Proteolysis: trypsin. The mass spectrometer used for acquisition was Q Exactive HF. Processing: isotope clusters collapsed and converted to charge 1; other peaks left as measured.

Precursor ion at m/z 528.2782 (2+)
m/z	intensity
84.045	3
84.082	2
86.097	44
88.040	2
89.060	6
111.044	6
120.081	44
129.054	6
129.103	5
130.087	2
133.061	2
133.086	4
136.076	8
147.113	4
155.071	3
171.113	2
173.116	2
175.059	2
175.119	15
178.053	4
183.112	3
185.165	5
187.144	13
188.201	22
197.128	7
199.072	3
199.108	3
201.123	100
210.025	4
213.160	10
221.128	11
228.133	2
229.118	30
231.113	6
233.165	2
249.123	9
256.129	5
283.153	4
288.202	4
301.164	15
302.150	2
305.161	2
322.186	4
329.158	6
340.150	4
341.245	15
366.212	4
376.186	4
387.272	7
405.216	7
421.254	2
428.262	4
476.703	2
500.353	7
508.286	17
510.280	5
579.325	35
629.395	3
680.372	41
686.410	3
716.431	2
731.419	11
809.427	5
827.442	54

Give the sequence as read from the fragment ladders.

The precursor is at m/z 528.2782, its charge is 2+, and its neutral mass is 1054.542 Da.

y series, reading in from the C-terminus, initial value water plus a proton (19.018):
y1 175.119: +156.101 = R
y2 322.186: +147.067 = F
y3 421.254: +99.068 = V
y4 508.286: +87.032 = S
y5 579.325: +71.039 = A
y6 680.372: +101.047 = T
y7 827.442: +147.070 = F
MH+ exceeds the last y ion by 228.11, corresponding to possibly D + L/I, or E + V, or M + P (order not shown)

The b ions, taken from the N-terminus, build up from a proton (1.007):
b2 229.118: +228.111 = possibly D + L/I, or E + V, or M + P (order not shown)
b3 376.186: +147.068 = F

Combined: [228.111 Da]FTASVFR. These steps give only the mass of each gap.

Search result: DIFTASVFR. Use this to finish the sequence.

228.111 Da is DI, whose residues add up to 228.111.
Its calculated mass is 1054.545 Da, and the precursor gives 1054.542.

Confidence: high, 99%
Assignments: 201.123 a2, 827.442 y7, 120.081 immonium F, 86.097 immonium L/I, 680.372 y6, 579.325 y5, 229.118 b2, 508.286 y4, 175.119 y1, 221.128 internal-FT-CO, 249.123 internal-FT, 405.216 y7-H2O 2+, 231.113 internal-FT-H2O, 809.427 y7-H2O, 322.186 y2, 376.186 b3, 88.040 a1, 421.254 y3, 305.161 y2-NH3